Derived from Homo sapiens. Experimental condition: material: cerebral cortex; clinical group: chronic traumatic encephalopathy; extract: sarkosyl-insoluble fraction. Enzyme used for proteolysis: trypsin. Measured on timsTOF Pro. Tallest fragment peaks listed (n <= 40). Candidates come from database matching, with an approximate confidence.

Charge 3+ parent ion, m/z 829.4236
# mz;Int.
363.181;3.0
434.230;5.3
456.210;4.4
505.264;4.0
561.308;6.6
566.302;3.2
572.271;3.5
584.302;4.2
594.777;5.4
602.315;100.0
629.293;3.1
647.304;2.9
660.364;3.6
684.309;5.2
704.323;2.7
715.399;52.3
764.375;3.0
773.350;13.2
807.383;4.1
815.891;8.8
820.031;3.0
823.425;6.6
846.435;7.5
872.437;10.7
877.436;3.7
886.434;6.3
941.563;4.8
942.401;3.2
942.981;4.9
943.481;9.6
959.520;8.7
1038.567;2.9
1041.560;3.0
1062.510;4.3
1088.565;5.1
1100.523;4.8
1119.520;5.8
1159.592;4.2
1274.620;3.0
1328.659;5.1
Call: AKPYEGSILEADC(+71.04)D(-18.01)ILIPAASEK (confidence 80%); alternatively AKPYEGSILEAD(-18.01)C(+71.04)DILIPAASEK (confidence 10%)
These differ only in where the modification sits.
Source protein: Glutamate dehydrogenase 1, mitochondrial (GLUD1, P00367) | Location: 364-386 | Taxon: Homo sapiens | Precursor neutral mass: 2485.249 Da
Fragment ions for the first candidate:
* 363.181 = y3
* 434.230 = y4
* 456.210 = int. PAASE
* 505.264 = y5
* 572.271 = b5-NH3
* 584.302 = y6-H2O
* 602.315 = y6
* 629.293 = b6-NH3
* 647.304 = int. PYEGSI
* 715.399 = y7
* 764.375 = y14(2+)
* 773.350 = b14(2+)
* 823.425 = precursor-H2O(3+)
* 846.435 = b8
* 877.436 = b16-H2O(2+)
* 886.434 = b16(2+)
* 941.563 = y9
* 942.981 = b17(2+)
* 943.481 = b17(2+) M+1
* 959.520 = b9
* 1038.567 = y10
* 1088.565 = b10
* 1159.592 = b11
* 1274.620 = b12